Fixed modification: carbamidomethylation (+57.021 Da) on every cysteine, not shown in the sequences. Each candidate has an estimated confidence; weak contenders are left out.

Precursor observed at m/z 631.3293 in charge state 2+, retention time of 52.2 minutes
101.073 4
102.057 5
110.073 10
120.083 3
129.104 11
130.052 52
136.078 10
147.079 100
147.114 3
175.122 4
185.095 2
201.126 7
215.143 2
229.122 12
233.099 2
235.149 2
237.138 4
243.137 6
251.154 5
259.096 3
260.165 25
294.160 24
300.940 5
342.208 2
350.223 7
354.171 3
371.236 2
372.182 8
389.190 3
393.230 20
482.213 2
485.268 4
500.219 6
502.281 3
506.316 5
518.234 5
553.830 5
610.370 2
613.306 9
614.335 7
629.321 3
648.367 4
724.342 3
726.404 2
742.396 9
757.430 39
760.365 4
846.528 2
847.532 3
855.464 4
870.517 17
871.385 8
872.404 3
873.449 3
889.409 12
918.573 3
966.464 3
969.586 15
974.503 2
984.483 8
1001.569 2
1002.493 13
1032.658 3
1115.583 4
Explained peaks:
y1 147.079
y2 260.165
y8 1001.569
b3 389.190
b4 518.234
b6 760.365
b7 889.409
b8 1002.493
b9 1115.583
y1-NH3 130.052
y2-NH3 243.137
y4-NH3 485.268
y6-H2O 726.404
y7-H2O 855.464
b4-H2O 500.219
b5-H2O 613.306
b8-H2O 984.483
a1 102.057
a2 233.099
a8 974.503
internal-EE 259.096
internal-EIE-H2O 354.171
internal-KEI 371.236
internal-EIE 372.182
Imm-Q 101.073
Call: EMKEIEELIQ (prob. 0.99)
Explained intensity: 51%; Bond coverage: 7 of 9; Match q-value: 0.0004; Species: Carnobacterium divergens; Measured neutral mass: 1260.644 Da

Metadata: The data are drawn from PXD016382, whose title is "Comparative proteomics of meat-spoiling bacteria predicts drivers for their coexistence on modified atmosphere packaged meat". Experimental condition: material: bacterial cells; medium: meat simulation medium; time: exponential growth phase. Digestion of the proteins employed trypsin. Note that the data were acquired on Q Exactive HF-X with HCD fragmentation.